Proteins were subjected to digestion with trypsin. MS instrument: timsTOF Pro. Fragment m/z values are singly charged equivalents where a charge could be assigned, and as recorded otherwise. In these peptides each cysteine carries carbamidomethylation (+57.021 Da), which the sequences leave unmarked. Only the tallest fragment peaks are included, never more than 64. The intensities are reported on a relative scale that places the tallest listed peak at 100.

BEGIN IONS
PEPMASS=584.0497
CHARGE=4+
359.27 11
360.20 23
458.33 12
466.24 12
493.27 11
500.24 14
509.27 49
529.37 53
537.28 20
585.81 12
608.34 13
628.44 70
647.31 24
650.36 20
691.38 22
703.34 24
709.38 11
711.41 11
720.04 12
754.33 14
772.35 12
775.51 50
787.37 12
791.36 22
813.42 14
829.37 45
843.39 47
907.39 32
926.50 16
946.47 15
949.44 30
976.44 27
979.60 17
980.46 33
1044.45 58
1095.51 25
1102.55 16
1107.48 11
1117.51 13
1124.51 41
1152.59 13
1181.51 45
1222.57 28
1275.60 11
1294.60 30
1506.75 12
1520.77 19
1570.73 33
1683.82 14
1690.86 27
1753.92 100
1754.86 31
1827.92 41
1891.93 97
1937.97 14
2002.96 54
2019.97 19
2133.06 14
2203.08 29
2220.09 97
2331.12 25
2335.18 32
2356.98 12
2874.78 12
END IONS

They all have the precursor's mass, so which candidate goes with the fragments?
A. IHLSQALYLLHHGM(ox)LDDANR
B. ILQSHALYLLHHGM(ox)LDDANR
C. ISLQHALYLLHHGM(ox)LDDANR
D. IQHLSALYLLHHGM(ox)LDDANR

C, i.e. ISLQHALYLLHHGM(ox)LDDANR. Counting the matched b and y ions gives 12 for A, 14 for B, 16 for C and 12 for D.

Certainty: 99%
Fragment annotation:
2220.09 y19
1891.93 y16
1044.45 y9
2002.96 y17-NH3
843.39 y8-CH4SO
1181.51 y10
1827.92 y16-CH4SO
980.46 y9-CH4SO
1570.73 y13
907.39 y8
1754.86 y15
1294.60 y11
2203.08 y19-NH3
1690.86 y15-CH4SO
703.34 y6
360.20 y3
650.36 b6
2019.97 y17
926.50 b8
946.47 y16^2
1683.82 y14
2133.06 y18
1117.51 y10-CH4SO
466.24 int SLQH
1506.75 y13-CH4SO